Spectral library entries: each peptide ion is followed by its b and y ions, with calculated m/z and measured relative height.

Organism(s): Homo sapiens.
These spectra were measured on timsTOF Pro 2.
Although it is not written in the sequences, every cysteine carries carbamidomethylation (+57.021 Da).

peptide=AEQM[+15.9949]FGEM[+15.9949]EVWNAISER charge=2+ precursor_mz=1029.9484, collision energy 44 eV
391.194 92 <y3>
476.181 53 <b4>
575.315 94 <y5>
689.358 100 <y6>
875.437 27 <y7>
1103.548 76 <y9>

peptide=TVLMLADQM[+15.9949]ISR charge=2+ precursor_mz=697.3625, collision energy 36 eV
262.151 55 <y2>
314.207 100 <b3>
445.248 92 <b4>
522.270 35 <y4>
558.332 50 <b5>
650.329 42 <y5>
744.396 48 <b7>
765.356 97 <y6>
836.393 99 <y7>
872.455 18 <b8>
949.477 39 <y8>
1080.518 44 <y9>
1193.602 37 <y10>

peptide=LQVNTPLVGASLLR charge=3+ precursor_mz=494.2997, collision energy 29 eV
242.150 12 <b2>
288.203 14 <y2>
341.218 9 <b3>
401.287 9 <y3>
455.261 10 <b4>
463.295 11 <y9++>
488.319 17 <y4>
513.819 10 <y10++>
556.309 27 <b5>
559.356 13 <y5>
616.378 100 <y6>
620.375 3 <y12++>
653.362 19 <b6>
715.446 26 <y7>
766.446 10 <b7>
828.530 9 <y8>
865.514 5 <b8>
922.536 8 <b9>
925.583 13 <y9>

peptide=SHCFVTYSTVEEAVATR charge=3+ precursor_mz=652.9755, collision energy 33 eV
347.204 86 <y3>
385.129 37 <b3>
446.272 72 <y4>
448.192 37 <b7++>
488.259 52 <y9++>
491.708 34 <b8++>
517.309 60 <y5>
532.197 38 <b4>
542.232 37 <b9++>
631.266 52 <b5>
646.352 40 <y6>
732.313 49 <b6>
775.394 100 <y7>
874.463 35 <y8>
895.377 31 <b7>
975.511 37 <y9>
982.409 37 <b8>
1062.543 28 <y10>
1083.456 14 <b9>
1182.525 24 <b10>
1311.567 18 <b11>

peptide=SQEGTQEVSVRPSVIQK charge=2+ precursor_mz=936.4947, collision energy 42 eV
275.171 56 <y2>
345.140 100 <b3>
388.255 51 <y3>
503.210 51 <b5>
671.409 34 <y6>
760.311 58 <b7>
1013.610 70 <y9>
1112.679 37 <y10>

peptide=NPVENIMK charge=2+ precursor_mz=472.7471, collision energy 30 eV
440.214 100 <b4>
505.280 82 <y4>
554.257 86 <b5>
634.323 46 <y5>
667.341 91 <b6>
733.391 64 <y6>
830.444 66 <y7>

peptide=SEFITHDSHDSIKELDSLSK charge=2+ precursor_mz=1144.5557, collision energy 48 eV
434.261 68 <y4>
477.234 100 <b4>
549.288 55 <y5>
662.372 44 <y6>
791.415 82 <y7>
1169.486 73 <b10>

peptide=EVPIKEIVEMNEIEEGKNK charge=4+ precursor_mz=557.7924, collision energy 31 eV
439.255 37 <b4>
446.272 46 <y4>
575.315 100 <y5>
641.839 67 <b11++>
696.393 20 <b6>
704.357 65 <y6>
809.477 40 <b7>
817.441 58 <y7>
831.406 35 <y14++>
895.454 32 <y15++>
946.484 30 <y8>
984.503 41 <b17++>
1060.527 41 <y9>
1320.610 8 <y11>

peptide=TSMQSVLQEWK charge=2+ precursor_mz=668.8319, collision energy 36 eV
333.192 58 <y2>
448.186 50 <b4>
462.235 10 <y3>
535.218 29 <b5>
590.293 40 <y4>
634.286 30 <b6>
703.377 40 <y5>
802.446 39 <y6>
875.429 45 <b8>
889.478 100 <y7>
1017.536 43 <y8>
1148.577 29 <y9>

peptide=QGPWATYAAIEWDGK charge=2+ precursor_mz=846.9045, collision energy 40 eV
283.140 67 <b3>
505.241 86 <y4>
634.283 76 <y5>
641.304 53 <b6>
747.367 63 <y6>
804.367 100 <b7>
818.404 23 <y7>
889.441 28 <y8>
1052.505 29 <y9>
1059.526 34 <b10>
1153.552 48 <y10>
1224.589 34 <y11>

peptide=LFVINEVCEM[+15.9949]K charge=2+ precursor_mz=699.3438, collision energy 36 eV
261.160 100 <b2>
360.228 51 <b3>
473.312 17 <b4>
583.221 60 <y4>
587.355 30 <b5>
682.290 37 <y5>
716.398 32 <b6>
811.332 5 <y6>
925.375 28 <y7>
1038.459 24 <y8>
1137.528 12 <y9>
1284.596 5 <y10>

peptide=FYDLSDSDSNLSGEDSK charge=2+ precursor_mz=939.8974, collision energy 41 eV
426.166 38 <b3>
535.236 62 <y5>
622.268 100 <y6>
849.395 9 <y8>
1138.486 34 <y11>
1340.545 22 <y13>

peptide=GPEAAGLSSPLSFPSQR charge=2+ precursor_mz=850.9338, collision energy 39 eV
284.124 74 <b3>
355.161 44 <b4>
487.262 100 <y4>
596.304 47 <b7>
683.336 37 <b8>
770.368 53 <b9>
931.500 72 <y8>
1018.532 57 <y9>
1105.564 16 <y10>

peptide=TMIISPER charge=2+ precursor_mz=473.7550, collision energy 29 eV
233.095 42 <b2>
346.180 18 <b3>
401.214 16 <y3>
488.246 100 <y4>
601.330 64 <y5>
714.414 56 <y6>
845.455 13 <y7>